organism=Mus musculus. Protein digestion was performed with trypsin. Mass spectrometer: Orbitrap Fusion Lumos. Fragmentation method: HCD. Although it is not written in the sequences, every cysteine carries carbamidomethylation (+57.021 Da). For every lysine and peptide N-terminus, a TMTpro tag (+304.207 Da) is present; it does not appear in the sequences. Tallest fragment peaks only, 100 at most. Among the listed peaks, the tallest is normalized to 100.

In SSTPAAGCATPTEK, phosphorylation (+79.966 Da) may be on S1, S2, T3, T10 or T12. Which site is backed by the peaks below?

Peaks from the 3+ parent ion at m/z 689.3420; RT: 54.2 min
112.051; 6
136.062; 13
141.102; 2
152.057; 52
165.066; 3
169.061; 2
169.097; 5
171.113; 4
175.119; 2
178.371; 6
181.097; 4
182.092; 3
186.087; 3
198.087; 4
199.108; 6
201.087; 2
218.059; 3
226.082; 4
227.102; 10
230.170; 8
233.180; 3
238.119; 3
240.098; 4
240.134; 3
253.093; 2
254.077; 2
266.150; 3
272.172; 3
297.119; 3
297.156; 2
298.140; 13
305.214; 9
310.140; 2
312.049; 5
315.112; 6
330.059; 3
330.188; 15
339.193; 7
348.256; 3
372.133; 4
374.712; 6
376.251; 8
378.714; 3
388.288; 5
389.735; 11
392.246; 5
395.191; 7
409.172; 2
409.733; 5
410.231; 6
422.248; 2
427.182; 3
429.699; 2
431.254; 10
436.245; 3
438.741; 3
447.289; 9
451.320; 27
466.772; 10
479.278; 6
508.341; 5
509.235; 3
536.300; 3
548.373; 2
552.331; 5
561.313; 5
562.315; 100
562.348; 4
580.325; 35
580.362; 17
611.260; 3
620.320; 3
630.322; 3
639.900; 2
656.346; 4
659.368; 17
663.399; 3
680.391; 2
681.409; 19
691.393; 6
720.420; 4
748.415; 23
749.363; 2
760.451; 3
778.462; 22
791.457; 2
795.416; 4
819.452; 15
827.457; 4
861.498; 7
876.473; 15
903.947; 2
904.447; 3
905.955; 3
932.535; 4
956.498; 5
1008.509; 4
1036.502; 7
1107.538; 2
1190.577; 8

SSTPAAGCAT(ph)PTEK, with T10 as the site. It is T10, and not T12, that fits y4^2 at 389.735, y3 at 681.409 and y4 at 778.462. The fragment evidence, b3 at 580.325, b5 at 748.415 and b6 at 819.452, agrees with T10 but not with T3. When tested against b3 at 580.325, b5 at 748.415 and b6 at 819.452, the placement at T10 holds and the placement at S2 does not.

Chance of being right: 0.99
Fragment matches: b3-H2O 562.315; b3 580.325; y1 451.320; b5 748.415; y4 778.462; y3 681.409; y2 580.362; b4-H2O 659.368; b6 819.452; b7 876.473; y4^2 389.735; y5-H3PO4^2 431.254; y6-H3PO4^2 466.772; intact tag 305.214; b10-H3PO4 1190.577; y5-H3PO4 861.498; b8 1036.502; int(TP) 199.108; b2 479.278; int(PA) 169.097; b1 392.246; a3 552.331; int(TP-H2O) 181.097; a5 720.420; int(TP-CO) 171.113; y2-H2O 562.348; a8 1008.509; y6-H3PO4 932.535; int(GC) 218.059; int(PAA) 240.134; y3-H2O 663.399; y4-H2O 760.451; int(PA-CO) 141.102; a6 791.457; b9 1107.538; int(PAAG) 297.156